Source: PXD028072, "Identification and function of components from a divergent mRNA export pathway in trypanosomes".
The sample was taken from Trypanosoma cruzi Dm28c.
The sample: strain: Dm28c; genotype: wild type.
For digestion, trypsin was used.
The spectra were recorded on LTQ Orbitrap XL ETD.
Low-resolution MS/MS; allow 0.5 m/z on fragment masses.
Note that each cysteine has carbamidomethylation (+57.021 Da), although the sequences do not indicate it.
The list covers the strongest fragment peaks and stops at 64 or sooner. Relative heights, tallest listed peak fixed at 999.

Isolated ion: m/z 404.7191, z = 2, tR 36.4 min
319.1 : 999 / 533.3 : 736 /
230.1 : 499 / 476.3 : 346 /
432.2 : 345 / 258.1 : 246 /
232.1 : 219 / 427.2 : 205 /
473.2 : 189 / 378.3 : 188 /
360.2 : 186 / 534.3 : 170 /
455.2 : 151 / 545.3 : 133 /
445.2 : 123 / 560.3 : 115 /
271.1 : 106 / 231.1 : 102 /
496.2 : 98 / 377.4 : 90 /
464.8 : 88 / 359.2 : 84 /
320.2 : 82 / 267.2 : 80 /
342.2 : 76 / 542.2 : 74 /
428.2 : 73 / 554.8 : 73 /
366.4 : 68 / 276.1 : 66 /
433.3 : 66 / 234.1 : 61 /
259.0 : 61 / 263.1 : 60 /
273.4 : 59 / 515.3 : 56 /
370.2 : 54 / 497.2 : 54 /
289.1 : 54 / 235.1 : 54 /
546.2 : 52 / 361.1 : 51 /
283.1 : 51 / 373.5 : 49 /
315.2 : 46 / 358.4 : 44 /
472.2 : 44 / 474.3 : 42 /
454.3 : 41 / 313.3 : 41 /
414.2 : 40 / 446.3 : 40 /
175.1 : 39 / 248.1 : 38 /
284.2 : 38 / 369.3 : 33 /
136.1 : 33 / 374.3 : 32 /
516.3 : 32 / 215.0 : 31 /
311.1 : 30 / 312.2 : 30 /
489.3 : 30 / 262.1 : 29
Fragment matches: 319.1 y3, 533.3 y5, 432.2 y4, 258.1 b2-H2O, 232.1 y2, 473.2 b4-NH3, 360.2 b3-NH3, 534.3 y5 iso1, 560.3 b5-NH3, 359.2 b3-H2O, 276.1 b2, 433.3 y4 iso1, 515.3 y5-H2O, 361.1 b3-NH3 iso1, 474.3 b4-NH3 iso1, 414.2 y4-H2O, 175.1 y1, 248.1 a2
Proposed peptide: QFTLSGR, probability 99%
Modifications: none
Molecular formula: C35H57N11O11
Theoretical neutral mass: 807.4239 Da
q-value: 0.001
Protein match: pyruvate, phosphate dikinase (TCDM_00696, V5BBD4)
Stretches of unproven order: Q1-F2